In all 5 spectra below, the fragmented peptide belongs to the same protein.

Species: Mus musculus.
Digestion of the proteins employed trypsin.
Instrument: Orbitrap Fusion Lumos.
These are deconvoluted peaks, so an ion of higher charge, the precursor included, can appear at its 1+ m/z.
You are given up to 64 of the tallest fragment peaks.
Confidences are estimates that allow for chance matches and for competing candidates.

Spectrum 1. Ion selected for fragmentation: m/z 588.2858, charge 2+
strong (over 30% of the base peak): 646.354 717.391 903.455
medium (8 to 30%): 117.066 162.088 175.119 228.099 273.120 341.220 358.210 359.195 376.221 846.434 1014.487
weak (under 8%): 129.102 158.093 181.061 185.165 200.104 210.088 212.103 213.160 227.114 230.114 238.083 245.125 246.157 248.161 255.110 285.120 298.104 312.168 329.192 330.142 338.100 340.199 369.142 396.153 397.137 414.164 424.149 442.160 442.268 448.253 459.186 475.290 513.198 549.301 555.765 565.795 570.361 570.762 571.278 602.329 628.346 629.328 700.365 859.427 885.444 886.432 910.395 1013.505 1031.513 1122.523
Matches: {"[Carbamidomethyl]-SQGEAPTTTAR": "fairly high"}
Explained peaks:
m/z 175.119: y1
m/z 246.157: y2
m/z 448.253: y4
m/z 549.301: y5
m/z 646.354: y6
m/z 717.391: y7
m/z 846.434: y8
m/z 903.455: y9
m/z 1031.513: y10
m/z 273.120: b2
m/z 330.142: b3
m/z 459.186: b4
m/z 158.093: y1-17
m/z 329.192: y3-18
m/z 628.346: y6-18
m/z 629.328: y6-17
m/z 700.365: y7-17
m/z 885.444: y9-18
m/z 886.432: y9-17
m/z 1013.505: y10-18
m/z 1014.487: y10-17
m/z 255.110: b2-18
m/z 442.160: b4-17
m/z 513.198: b5-17
m/z 117.066: a1
m/z 245.125: a2

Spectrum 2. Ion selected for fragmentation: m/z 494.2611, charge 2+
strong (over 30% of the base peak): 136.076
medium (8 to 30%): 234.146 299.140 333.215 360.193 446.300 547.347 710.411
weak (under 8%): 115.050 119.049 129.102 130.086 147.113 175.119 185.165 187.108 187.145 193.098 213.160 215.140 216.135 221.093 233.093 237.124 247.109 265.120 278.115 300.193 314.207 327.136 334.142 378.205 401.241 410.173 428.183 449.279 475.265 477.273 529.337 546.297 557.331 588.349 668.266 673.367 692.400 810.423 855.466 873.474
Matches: {"GGYYTLVSK": "high"}
Explained peaks:
m/z 147.113: y1
m/z 234.146: y2
m/z 333.215: y3
m/z 446.300: y4
m/z 547.347: y5
m/z 710.411: y6
m/z 873.474: y7
m/z 115.050: b2
m/z 278.115: b3
m/z 129.102: y1-18
m/z 130.086: y1-17
m/z 216.135: y2-18
m/z 215.140: y4-17^2
m/z 529.337: y5-18
m/z 692.400: y6-18
m/z 855.466: y7-18
m/z 185.165: internal LV-28
m/z 187.108: internal VS
m/z 193.098: internal GY-28
m/z 213.160: internal LV
m/z 221.093: internal GY
m/z 237.124: internal YT-28
m/z 247.109: internal YT-18
m/z 265.120: internal YT
m/z 299.140: internal YY-28
m/z 300.193: internal LVS
m/z 314.207: internal TLV
m/z 327.136: internal YY
m/z 360.193: internal YTL-18
m/z 378.205: internal YTL
m/z 401.241: internal TLVS
m/z 410.173: internal YYT-18
m/z 428.183: internal YYT
m/z 477.273: internal YTLV
m/z 136.076: Y immonium

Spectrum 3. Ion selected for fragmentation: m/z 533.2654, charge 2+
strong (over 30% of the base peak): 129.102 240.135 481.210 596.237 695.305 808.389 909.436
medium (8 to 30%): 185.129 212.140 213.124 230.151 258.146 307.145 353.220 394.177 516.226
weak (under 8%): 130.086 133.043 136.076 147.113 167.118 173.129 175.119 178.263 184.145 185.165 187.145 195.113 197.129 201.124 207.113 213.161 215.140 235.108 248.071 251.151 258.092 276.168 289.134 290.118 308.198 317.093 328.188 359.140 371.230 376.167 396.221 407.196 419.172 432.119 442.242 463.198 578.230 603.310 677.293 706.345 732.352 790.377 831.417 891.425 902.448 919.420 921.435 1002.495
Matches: {"[Carbamidomethyl]-VTLVDSSC[Carbamidomethyl]K": "fairly high"}
Explained peaks:
m/z 147.113: y1
m/z 307.145: y2
m/z 394.177: y3
m/z 481.210: y4
m/z 596.237: y5
m/z 695.305: y6
m/z 808.389: y7
m/z 909.436: y8
m/z 258.146: b2
m/z 371.230: b3
m/z 919.420: b8
m/z 130.086: y1-17
m/z 289.134: y2-18
m/z 290.118: y2-17
m/z 376.167: y3-18
m/z 463.198: y4-18
m/z 578.230: y5-18
m/z 677.293: y6-18
m/z 790.377: y7-18
m/z 891.425: y8-18
m/z 240.135: b2-18
m/z 353.220: b3-18
m/z 129.102: a1
m/z 230.151: a2
m/z 185.165: internal LV-28
m/z 187.145: internal TL-28
m/z 197.129: internal TL-18
m/z 213.161: internal LV
m/z 215.140: internal TL
m/z 248.071: internal SC[Carbamidomethyl]
m/z 328.188: internal LVD
m/z 133.043: C(cam) immonium

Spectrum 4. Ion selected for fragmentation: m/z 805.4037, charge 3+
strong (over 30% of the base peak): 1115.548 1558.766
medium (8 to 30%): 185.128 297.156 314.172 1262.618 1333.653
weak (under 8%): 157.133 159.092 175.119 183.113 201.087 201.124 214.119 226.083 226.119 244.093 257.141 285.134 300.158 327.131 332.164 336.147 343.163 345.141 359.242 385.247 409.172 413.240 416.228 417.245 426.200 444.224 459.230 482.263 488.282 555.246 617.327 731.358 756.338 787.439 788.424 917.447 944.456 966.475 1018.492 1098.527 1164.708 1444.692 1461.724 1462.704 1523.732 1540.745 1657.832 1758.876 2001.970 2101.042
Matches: {"LAEVNETVPQAFPTHYEEALR": "high"}
Explained peaks:
m/z 175.119: y1
m/z 359.242: y3
m/z 488.282: y4
m/z 617.327: y5
m/z 917.447: y7
m/z 459.230: y7^2
m/z 1018.492: y8
m/z 1115.548: y9
m/z 1262.618: y10
m/z 1333.653: y11
m/z 1461.724: y12
m/z 731.358: y12^2
m/z 1558.766: y13
m/z 1657.832: y14
m/z 1758.876: y15
m/z 944.456: y16^2
m/z 2001.970: y17
m/z 2101.042: y18
m/z 185.128: b2
m/z 314.172: b3
m/z 413.240: b4
m/z 300.158: y5-18^2
m/z 1098.527: y9-17
m/z 1444.692: y12-17
m/z 1540.745: y13-18
m/z 157.133: a2
m/z 385.247: a4
m/z 183.113: internal TV-18
m/z 201.087: internal AE
m/z 201.124: internal TV
m/z 214.119: internal VN
m/z 226.083: internal NE-18
m/z 226.119: internal PQ
m/z 244.093: internal NE
m/z 297.156: internal PQA
m/z 327.131: internal NET-18
m/z 343.163: internal EVN
m/z 345.141: internal NET
m/z 444.224: internal PQAF

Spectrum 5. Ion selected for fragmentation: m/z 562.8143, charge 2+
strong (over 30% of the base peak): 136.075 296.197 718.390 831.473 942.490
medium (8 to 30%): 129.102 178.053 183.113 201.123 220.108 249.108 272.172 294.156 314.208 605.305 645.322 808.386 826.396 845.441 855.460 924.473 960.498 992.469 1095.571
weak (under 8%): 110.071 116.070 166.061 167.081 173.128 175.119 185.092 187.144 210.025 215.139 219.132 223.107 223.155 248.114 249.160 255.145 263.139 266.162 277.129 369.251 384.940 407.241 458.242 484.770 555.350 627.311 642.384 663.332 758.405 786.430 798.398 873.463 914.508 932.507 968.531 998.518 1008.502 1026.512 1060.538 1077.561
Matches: {"[Carbamidomethyl]-VHIIFGEPR": "fairly high"}
Explained peaks:
m/z 175.119: y1
m/z 272.172: y2
m/z 605.305: y5
m/z 718.390: y6
m/z 831.473: y7
m/z 968.531: y8
m/z 484.770: y8^2
m/z 294.156: b2
m/z 407.241: b3
m/z 255.145: y2-17
m/z 932.507: b8-18
m/z 129.102: a1
m/z 266.162: a2
m/z 110.071: H immonium

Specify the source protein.
Melanoma-associated antigen B4 (Mageb4, A2A9R3).

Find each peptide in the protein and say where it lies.
SQGEAPTTTAR (64-74), GGYYTLVSK (175-183), VHIIFGEPR (237-245), LAEVNETVPQAFPTHYEEALR (292-312), VTLVDSSCK (338-346).

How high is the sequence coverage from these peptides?
59 of 556 residues (11%).